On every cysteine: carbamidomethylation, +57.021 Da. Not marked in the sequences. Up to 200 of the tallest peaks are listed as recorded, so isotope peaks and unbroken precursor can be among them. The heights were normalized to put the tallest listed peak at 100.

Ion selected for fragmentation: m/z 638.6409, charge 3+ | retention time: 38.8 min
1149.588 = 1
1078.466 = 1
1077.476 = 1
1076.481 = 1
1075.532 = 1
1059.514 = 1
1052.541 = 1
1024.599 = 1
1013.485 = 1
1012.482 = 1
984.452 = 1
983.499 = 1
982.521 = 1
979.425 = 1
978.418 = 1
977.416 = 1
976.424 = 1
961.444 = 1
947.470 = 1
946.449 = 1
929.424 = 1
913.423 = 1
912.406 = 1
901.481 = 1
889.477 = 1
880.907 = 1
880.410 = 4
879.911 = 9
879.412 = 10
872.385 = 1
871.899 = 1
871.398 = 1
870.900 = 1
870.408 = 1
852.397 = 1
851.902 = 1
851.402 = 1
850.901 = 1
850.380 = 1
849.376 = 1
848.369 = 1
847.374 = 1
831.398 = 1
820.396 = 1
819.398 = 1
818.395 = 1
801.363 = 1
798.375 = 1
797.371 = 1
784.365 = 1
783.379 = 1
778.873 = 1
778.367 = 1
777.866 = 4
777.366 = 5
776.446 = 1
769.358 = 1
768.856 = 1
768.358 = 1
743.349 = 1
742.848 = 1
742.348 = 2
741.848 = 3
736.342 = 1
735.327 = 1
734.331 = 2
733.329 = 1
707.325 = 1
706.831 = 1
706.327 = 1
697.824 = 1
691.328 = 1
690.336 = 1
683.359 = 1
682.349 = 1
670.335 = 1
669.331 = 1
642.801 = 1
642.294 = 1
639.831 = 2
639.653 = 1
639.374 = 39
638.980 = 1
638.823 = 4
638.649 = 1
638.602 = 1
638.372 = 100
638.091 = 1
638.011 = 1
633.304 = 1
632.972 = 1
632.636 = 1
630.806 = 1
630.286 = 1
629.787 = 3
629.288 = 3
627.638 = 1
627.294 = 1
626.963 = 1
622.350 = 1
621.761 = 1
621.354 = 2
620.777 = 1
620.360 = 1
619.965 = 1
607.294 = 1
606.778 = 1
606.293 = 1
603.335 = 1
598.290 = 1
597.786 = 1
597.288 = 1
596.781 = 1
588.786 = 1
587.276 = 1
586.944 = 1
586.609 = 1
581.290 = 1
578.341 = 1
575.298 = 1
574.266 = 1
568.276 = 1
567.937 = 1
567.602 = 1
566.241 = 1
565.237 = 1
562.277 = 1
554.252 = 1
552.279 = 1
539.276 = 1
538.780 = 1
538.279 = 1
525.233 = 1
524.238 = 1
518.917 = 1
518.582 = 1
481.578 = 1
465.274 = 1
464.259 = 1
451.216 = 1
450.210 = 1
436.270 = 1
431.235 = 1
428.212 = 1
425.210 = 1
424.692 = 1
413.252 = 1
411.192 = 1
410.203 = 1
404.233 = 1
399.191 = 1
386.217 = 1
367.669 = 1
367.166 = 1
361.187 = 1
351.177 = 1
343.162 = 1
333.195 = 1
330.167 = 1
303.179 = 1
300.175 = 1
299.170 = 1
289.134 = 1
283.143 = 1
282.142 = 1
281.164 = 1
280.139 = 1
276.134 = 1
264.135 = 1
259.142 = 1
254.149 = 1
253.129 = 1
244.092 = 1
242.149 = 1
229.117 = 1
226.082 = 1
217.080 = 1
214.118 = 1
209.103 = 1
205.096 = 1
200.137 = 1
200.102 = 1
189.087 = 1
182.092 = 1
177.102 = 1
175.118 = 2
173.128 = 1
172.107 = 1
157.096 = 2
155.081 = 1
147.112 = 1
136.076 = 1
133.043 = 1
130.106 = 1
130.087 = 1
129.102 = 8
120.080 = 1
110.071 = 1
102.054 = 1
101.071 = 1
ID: GVGFAAQNRTDDKEYSR
Match confidence: 99%
Runners-up: -
PTMs: none
Molecular formula: C80H124N26O29
Calculated monoisotopic mass: 1912.9028 Da
Explained intensity: 27%
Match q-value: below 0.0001
Peak assignments: 101.071 is Imm-Q, 102.054 is Imm-E, 120.080 is Imm-F, 129.102 is a2, 130.106 is a2 M+1, 136.076 is Imm-Y, 157.096 is b2, 175.118 is y1, 177.102 is internal GF-28, 189.087 is internal TD-28, 205.096 is internal GF, 214.118 is b3, 217.080 is internal TD, 276.134 is internal GFA, 361.187 is b4, 399.191 is y6^2+, 425.210 is y3, 554.252 is y4, 567.602 is y14^3+, 567.937 is y14^3+ M+1, 568.276 is y14^3+ M+2, 586.609 is y15^3+, 586.944 is y15^3+ M+1, 587.276 is y15^3+ M+2, 632.636 is parent-18^3+, 632.972 is parent-18^3+ M+1, 633.304 is parent-18^3+ M+2, 642.294 is y10^2+, 642.801 is y10^2+ M+1, 682.349 is y5, 697.824 is y11-17^2+, 706.327 is y11^2+, 706.831 is y11^2+ M+1, 733.329 is y12-17^2+, 736.342 is b14-18^2+, 741.848 is y12^2+, 742.348 is y12^2+ M+1, 742.848 is y12^2+ M+2, 743.349 is y12^2+ M+3, 768.358 is y13-18^2+, 768.856 is y13-17^2+, 769.358 is y13-17^2+ M+1, 777.366 is y13^2+, 777.866 is y13^2+ M+1, 778.367 is y13^2+ M+2, 778.873 is y13^2+ M+3, 797.371 is y6, 798.375 is y6 M+1, 850.901 is y14^2+, 851.402 is y14^2+ M+1, 851.902 is y14^2+ M+2, 852.397 is y14^2+ M+3, 870.408 is b16^2+, 870.900 is y15-17^2+, 871.398 is y15-17^2+ M+1, 871.899 is y15-17^2+ M+2, 879.412 is y15^2+, 879.911 is y15^2+ M+1, 880.410 is y15^2+ M+2, 880.907 is y15^2+ M+3, 912.406 is y7
Likely also present: QAVENPADGAM[Oxidation]R, charge 2, m/z 637.79; its peaks: 200.102 is b2, 299.170 is b3, 428.212 is b4, 450.210 is y4, 565.237 is y5, 847.374 is y8

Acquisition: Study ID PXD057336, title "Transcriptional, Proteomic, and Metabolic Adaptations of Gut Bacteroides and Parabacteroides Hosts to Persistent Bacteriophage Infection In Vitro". Proteins were proteolysed with trypsin. Spectra from Orbitrap Exploris 480, fragmentation method HCD.